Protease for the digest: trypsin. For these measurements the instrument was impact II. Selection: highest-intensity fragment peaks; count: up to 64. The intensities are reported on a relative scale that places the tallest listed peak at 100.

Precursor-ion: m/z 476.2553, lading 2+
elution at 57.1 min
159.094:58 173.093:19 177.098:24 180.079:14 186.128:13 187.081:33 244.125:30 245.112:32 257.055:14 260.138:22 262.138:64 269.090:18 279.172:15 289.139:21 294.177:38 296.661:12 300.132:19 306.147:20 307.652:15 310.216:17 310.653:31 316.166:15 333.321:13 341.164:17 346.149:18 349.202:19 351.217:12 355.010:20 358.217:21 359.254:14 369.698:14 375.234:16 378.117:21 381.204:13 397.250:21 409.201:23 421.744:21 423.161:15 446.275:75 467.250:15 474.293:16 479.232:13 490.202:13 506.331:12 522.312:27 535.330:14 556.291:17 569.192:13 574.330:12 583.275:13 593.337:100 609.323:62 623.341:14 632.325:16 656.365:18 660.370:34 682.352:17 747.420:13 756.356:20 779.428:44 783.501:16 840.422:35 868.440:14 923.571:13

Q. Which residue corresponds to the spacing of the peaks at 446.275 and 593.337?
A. Difference 147.062, in line with phenylalanine (F) (residue mass 147.068).

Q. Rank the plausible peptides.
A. {"ATWFALSR": 0.98}

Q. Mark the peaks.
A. 375.234 [y3 +LSR]; 446.275 [y4 +A]; 593.337 [y5 +F]; 779.428 [y6 +W]; 173.093 [b2 +AT]; 381.204 [y6-H2O^2]; 341.164 [b3-H2O]; 467.250 [precursor-H2O^2]; 159.094 [W immonium]

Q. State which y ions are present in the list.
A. y3, y4, y5 and y6.

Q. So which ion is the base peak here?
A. At m/z 593.337: y5, corresponding to the last 5 residues (FALSR), charge 1+.

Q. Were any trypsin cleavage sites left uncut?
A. No.

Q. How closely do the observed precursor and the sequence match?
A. m/z calculated: 476.2560. Resulting error: -1.4 ppm.